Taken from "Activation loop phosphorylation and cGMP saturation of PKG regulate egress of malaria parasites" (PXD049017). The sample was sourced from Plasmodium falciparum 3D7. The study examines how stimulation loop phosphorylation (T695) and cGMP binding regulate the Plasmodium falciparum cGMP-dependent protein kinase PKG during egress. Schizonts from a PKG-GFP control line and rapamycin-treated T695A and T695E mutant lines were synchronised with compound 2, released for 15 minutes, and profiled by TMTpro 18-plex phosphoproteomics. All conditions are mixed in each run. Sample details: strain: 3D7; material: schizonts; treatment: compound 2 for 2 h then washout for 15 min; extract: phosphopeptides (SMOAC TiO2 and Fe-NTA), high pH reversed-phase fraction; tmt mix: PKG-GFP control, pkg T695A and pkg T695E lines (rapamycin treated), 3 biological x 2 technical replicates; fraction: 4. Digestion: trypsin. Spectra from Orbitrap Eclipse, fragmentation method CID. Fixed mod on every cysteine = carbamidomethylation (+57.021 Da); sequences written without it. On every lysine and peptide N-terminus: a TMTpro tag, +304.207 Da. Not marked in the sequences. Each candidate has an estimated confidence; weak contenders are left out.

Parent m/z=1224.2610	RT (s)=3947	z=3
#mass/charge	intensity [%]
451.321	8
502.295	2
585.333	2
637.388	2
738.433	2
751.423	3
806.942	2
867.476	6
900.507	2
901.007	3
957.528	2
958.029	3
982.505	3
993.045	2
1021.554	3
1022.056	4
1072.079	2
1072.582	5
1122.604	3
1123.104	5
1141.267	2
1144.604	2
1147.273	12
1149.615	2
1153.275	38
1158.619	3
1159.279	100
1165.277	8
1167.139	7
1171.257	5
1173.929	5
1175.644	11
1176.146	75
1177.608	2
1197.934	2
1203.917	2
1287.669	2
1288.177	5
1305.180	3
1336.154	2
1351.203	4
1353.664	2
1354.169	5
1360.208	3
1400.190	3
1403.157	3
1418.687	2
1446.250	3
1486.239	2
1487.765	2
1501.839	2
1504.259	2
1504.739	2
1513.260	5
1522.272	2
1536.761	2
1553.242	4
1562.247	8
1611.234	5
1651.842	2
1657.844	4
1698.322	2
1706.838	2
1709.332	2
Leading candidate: GAS(ph)TTAGS(ph)TTGATTGANAVQSKDETADK
Assignment confidence: 25%
Other contenders: GAS(ph)TT(ph)AGSTTGATTGANAVQSKDETADK 10%; GAS(ph)TTAGSTT(ph)GATTGANAVQSKDETADK 10%; GAS(ph)TTAGST(ph)TGATTGANAVQSKDETADK 5%
Precursor neutral mass: 3669.761 Da
Explained peaks (best match): y1 451.321 | y5 867.476 | y16²⁺ isotope 1123.104 | b23-H3PO4²⁺ isotope 1354.169 | y15²⁺ isotope 1072.582 | y26-NH3²⁺ 1611.234 | y14²⁺ isotope 1022.056 | y12²⁺ isotope 958.029 | y6 982.505 | y16²⁺ 1122.604 | y8²⁺ 751.423 | y14²⁺ 1021.554 | y11²⁺ isotope 901.007 | y15²⁺ 1072.079 | y11²⁺ 900.507 | b23-H3PO4²⁺ 1353.664 | y17-NH3²⁺ 1149.615 | y9-NH3²⁺ 806.942 | y4 738.433 | y8 1501.839 | b3-H3PO4 502.295 | y3 637.388 | y12²⁺ 957.528 | y13²⁺ 993.045